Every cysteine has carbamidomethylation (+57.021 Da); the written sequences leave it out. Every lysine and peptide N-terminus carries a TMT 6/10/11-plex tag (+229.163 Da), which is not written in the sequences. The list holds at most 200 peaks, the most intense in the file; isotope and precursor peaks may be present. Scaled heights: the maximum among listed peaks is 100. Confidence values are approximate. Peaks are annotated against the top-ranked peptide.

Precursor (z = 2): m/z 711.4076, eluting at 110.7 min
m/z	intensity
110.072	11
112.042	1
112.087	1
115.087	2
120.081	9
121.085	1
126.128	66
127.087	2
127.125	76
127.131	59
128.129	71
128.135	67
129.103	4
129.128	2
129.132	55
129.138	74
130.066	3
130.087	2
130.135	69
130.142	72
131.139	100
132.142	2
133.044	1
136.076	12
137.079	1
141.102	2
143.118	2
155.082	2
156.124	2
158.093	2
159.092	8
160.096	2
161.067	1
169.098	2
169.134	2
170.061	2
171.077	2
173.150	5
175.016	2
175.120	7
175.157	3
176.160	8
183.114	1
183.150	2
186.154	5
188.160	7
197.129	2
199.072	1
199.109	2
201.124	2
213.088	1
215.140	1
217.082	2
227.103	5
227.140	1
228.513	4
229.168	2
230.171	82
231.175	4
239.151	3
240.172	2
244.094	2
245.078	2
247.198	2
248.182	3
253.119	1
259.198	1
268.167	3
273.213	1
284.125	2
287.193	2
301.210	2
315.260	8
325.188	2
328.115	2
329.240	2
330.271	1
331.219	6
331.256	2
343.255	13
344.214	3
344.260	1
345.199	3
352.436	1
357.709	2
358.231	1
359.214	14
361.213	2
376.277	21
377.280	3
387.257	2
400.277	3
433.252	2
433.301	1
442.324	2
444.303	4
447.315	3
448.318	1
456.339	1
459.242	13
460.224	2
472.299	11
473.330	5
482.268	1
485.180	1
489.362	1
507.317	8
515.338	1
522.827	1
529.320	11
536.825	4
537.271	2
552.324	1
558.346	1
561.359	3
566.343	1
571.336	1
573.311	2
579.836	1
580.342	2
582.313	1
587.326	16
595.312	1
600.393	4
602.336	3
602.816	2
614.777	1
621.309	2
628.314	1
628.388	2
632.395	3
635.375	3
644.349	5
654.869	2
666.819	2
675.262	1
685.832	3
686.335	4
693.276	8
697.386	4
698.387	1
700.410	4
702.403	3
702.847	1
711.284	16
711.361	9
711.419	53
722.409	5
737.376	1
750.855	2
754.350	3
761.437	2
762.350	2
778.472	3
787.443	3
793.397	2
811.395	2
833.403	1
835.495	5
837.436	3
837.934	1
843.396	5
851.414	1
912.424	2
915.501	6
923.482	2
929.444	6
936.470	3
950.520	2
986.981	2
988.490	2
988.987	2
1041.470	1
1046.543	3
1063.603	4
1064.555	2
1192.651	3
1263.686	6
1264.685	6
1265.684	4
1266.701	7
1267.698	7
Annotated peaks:
y1 +K	376.277
y2 +M	507.317
y3 +Q	635.375
y4 +S	722.409
y5 +L	835.495
y6 +D	950.520
y7 +L	1063.603
b1 +E	359.214
b2 +L	472.299
b3 +D	587.326
b4 +L	700.410
b5 +S	787.443
b6 +Q	915.501
b7 +M	1046.543
a1	331.219
a2	444.303
p-18(2+)	702.403
int LSQM	460.224
whole tag	230.171
reporter	126.128
reporter	127.125
reporter	127.131
reporter	128.129
reporter	128.135
reporter	129.128
reporter	129.132
reporter	129.138
reporter	130.135
reporter	130.142
reporter	131.139
reporter+i	132.142
whole tag+i	231.175
y1+i	377.280
Candidate sequences:
1. ELDLSQMK (99%)
Calculated monoisotopic mass: 1420.8001 Da; Precursor mass error: +0.4 ppm; Share of listed intensity explained: 65%; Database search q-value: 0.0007; From protein: Protein PUN1 (PUN1, Q06991); Residues: 42-49; Organism: Saccharomyces cerevisiae

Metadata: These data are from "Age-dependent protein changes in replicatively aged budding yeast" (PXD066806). Source organism: Saccharomyces cerevisiae. Proteins were cut into peptides with trypsin. These spectra were measured on Q Exactive.